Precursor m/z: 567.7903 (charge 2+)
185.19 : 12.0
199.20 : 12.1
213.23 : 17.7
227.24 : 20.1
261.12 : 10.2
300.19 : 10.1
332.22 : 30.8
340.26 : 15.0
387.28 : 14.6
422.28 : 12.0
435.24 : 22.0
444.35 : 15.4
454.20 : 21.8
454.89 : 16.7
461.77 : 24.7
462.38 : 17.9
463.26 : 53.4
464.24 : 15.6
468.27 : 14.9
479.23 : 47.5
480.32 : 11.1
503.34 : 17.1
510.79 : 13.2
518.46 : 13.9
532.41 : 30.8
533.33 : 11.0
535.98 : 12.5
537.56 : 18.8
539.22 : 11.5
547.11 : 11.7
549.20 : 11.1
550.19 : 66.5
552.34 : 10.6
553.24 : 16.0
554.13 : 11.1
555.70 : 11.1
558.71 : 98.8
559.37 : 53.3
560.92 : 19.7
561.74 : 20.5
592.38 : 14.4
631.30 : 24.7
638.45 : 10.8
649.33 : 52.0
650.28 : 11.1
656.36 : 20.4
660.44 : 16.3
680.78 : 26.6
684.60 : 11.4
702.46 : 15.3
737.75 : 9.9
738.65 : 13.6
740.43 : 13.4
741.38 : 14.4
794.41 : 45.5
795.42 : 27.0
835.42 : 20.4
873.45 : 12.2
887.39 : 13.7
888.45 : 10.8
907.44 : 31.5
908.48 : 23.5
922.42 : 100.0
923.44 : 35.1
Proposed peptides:
#1 IVSWGIGC[Carbamidomethyl]SR (0.99)
Mods: carbamidomethylation on C8
Calculated monoisotopic mass: 1133.5652 Da
Taxon: Homo sapiens
Measured neutral mass: 1133.566 Da
Residues the ladder does not order: I1-V2, S9-R10
Annotation:
mz,ion
422.28,y3+
479.23,y4+
592.38,y5+
649.33,y6+
835.42,y7+
922.42,y8+
461.77,y8++
213.23,b2+
300.19,b3+
656.36,b6+
873.45,b8+
631.30,y6-H2O+
468.27,b4-H2O+
638.45,b6-H2O+
185.19,a2+
558.71,p-H2O++
480.32,y4+ isotope
650.28,y6+ isotope
923.44,y8+ isotope

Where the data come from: Sample from Homo sapiens. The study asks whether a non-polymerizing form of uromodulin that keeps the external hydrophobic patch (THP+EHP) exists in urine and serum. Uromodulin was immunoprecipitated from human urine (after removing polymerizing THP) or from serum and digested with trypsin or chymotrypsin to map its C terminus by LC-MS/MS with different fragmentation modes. Recorded for this sample: method: Orbitrap Fusion Lumos, trypsin digest, CID. Digestion enzyme: trypsin. Fragmentation = CID. Fragment m/z values are accurate only to about 0.5.